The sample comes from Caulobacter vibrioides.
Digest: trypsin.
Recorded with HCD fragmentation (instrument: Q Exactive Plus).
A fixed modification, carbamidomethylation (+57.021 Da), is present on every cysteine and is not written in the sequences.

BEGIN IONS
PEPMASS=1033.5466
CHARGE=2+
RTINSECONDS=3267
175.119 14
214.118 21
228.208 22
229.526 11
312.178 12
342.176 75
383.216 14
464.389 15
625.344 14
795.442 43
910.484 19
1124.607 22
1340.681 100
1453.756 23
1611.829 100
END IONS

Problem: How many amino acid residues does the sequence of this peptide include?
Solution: Peptide length = 19 residues.

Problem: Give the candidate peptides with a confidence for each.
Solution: VNQIGTLSETIDAVELAHR (prob. 99%)

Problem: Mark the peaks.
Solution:
175.119 → y1
214.118 → b2
312.178 → y2
342.176 → b3
383.216 → y3
625.344 → y5
795.442 → y7
910.484 → y8
1124.607 → y10
1340.681 → y12
1453.756 → y13
1611.829 → y15